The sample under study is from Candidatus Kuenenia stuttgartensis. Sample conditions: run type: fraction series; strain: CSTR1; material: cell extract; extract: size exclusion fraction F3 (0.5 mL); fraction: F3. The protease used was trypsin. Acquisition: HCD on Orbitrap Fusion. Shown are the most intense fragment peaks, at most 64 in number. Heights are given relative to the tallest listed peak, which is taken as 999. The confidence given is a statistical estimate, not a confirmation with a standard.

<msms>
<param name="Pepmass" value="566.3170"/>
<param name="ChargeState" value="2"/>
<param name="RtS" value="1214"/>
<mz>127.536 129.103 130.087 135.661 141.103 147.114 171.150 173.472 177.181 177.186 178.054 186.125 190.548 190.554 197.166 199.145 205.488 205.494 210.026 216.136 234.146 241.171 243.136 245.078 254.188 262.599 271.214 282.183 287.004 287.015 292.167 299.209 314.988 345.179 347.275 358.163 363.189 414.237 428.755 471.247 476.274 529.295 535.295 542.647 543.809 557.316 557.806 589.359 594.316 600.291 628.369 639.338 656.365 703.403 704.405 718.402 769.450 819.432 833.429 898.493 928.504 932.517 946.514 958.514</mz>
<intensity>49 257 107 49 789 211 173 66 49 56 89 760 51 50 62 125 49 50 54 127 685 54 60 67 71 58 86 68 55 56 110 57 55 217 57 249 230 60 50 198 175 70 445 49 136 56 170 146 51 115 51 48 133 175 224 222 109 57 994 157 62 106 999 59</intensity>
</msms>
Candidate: (cam)-KLDELLESK [leaning]; alternatively K(cam)LDELLESK [doubtful]
The fragments leave the site open.
Precursor neutral mass: 1130.619 Da
Interpreted peaks for the leading candidate:
129.103: y1-H2O
130.087: y1-NH3
147.114: y1
186.125: b1
216.136: y2-H2O
234.146: y2
243.136: internal-EL
245.078: internal-DE
271.214: a2
282.183: b2-NH3
299.209: b2
345.179: y3-H2O
358.163: internal-LDE
363.189: y3
414.237: b3
471.247: internal-LDEL
476.274: y4
557.316: parent-H2O^2
557.806: parent-NH3^2
589.359: y5
628.369: a5
639.338: b5-NH3
656.365: b5
718.402: y6
769.450: b6
833.429: y7
898.493: b7
928.504: y8-H2O
946.514: y8